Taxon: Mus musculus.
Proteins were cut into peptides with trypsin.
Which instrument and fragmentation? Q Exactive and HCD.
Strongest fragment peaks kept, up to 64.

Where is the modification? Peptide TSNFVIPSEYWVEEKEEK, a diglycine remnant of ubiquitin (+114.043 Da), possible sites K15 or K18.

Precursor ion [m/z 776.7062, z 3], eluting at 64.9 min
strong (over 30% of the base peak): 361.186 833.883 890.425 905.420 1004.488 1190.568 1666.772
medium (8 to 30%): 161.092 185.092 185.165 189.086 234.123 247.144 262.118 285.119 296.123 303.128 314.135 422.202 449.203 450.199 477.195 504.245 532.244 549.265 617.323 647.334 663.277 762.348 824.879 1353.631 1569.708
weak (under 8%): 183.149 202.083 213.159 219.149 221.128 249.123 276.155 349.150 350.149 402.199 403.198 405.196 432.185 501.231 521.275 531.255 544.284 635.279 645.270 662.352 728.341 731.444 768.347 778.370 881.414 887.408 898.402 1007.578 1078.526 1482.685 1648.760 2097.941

Site assignment: K15 (TSNFVIPSEYWVEEK[GG]EEK). y2 at 276.155 and y3 at 405.196 will fit K15 but will not fit K18.

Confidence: near certain
Annotation: 276.155 is y2; 405.196 is y3; 647.334 is y4; 905.420 is y6; 1004.488 is y7; 1190.568 is y8; 1353.631 is y9; 1482.685 is y10; 1569.708 is y11; 1666.772 is y12; 833.883 is y12++; 890.425 is y13++; 189.086 is b2; 303.128 is b3; 450.199 is b4; 549.265 is b5; 662.352 is b6; 887.408 is y6-H2O; 1648.760 is y12-H2O; 824.879 is y12-H2O++; 881.414 is y13-H2O++; 285.119 is b3-H2O; 432.185 is b4-H2O; 531.255 is b5-H2O; 532.244 is b5-NH3; 161.092 is a2; 422.202 is a4; 521.275 is a5; 185.092 is internal-PS; 185.165 is internal-VI-CO; 202.083 is internal-SN; 213.159 is internal-VI; 219.149 is internal-FV-CO; 234.123 is internal-NF-CO; 247.144 is internal-FV; 262.118 is internal-NF; 296.123 is internal-PSE-H2O; 314.135 is internal-PSE; 349.150 is internal-SNF; 350.149 is internal-YW; 361.186 is internal-NFV; 477.195 is internal-PSEY; 501.231 is internal-EEK[GG]; 663.277 is internal-PSEYW; 762.348 is internal-PSEYWV